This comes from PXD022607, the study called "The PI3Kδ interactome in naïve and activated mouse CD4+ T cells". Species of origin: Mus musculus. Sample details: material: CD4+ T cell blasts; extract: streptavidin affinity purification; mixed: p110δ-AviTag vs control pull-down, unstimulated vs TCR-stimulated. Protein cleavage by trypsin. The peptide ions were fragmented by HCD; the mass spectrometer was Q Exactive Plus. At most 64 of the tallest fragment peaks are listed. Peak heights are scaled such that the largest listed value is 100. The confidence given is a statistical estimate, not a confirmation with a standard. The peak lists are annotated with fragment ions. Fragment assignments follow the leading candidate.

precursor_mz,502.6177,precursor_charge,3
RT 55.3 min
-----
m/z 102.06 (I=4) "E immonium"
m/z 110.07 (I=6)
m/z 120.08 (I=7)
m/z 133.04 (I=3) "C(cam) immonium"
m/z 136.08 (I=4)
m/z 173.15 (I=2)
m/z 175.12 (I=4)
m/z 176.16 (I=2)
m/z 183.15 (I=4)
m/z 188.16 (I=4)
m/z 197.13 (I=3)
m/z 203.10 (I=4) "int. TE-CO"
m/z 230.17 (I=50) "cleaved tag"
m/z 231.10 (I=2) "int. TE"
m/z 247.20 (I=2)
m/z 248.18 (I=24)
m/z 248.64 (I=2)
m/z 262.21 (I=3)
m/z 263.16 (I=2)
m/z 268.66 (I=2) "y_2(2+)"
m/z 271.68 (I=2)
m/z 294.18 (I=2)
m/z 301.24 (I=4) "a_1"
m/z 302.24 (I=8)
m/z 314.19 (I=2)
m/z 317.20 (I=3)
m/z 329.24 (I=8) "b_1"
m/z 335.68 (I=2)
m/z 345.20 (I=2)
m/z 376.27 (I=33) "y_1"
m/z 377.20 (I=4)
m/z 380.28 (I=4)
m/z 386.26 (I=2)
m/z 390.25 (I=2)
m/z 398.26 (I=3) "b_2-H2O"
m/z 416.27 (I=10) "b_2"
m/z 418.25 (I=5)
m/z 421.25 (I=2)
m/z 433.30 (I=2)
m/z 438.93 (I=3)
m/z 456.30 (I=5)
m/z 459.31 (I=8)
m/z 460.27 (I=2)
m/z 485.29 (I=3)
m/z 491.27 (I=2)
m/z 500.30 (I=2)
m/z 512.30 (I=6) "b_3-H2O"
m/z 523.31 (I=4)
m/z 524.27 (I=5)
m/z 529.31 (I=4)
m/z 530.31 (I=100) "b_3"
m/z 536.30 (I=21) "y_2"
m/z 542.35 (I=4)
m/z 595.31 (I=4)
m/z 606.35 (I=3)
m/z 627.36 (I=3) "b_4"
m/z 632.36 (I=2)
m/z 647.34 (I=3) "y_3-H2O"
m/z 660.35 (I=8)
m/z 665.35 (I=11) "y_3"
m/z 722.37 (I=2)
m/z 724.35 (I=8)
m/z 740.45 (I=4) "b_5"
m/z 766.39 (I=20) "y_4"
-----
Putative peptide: (tmt)-VSNPLTEC(cam)K(tmt)
Confidence: 0.99
Other possibilities: none in contention
Chemical formula: C59[13C]8H114N14[15N]2O20S
Monoisotopic mass: 1504.8325 Da
Precursor mass error: -0.8 ppm
Share of listed intensity explained: 62%
From protein: T-cell surface glycoprotein CD4 (Cd4, P06332)
Protein's organism: Mus musculus
Measured neutral mass: 1504.831 Da